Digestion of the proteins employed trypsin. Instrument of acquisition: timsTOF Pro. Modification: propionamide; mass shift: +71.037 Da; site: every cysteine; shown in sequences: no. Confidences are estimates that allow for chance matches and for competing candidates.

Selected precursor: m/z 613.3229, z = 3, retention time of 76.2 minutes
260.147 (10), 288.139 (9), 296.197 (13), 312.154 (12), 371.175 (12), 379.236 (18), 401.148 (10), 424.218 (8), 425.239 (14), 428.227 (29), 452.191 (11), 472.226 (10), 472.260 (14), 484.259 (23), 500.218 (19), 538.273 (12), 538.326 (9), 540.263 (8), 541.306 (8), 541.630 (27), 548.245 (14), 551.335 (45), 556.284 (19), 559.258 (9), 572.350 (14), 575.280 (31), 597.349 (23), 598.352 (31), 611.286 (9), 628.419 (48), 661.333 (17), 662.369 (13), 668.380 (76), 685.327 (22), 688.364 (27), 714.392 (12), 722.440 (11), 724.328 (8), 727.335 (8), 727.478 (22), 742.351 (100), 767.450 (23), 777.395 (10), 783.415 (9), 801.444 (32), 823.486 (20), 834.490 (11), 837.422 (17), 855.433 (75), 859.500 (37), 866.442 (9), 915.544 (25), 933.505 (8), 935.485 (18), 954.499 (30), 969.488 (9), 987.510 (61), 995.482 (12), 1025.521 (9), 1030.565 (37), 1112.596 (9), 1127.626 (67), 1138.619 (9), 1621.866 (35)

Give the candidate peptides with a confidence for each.
- DTPVCLLAVLGEQHSGK, 99%

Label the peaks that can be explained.
428.227 → y4
556.284 → y5
685.327 → y6
742.351 → y7
855.433 → y8
954.499 → y9
1138.619 → y11
1621.866 → y15
538.273 → y5-H2O
724.328 → y7-H2O
837.422 → y8-H2O
866.442 → b8-H2O
371.175 → internal PVC
452.191 → internal GEQH
472.260 → internal CLLA
484.259 → internal PVCL
668.380 → internal PVCLLA

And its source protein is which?
RING finger protein 112 (RNF112, Q9ULX5), residues 166 to 182.

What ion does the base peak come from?
At m/z 742.351 the ion is y7, which denotes the last 7 residues (GEQHSGK), charge 1+.

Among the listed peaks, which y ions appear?
y4, y5, y6, y7, y8, y9, y11 and y15.

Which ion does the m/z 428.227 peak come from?
The ion at m/z 428.227 is y4, corresponding to the last 4 residues (HSGK), charge 1+.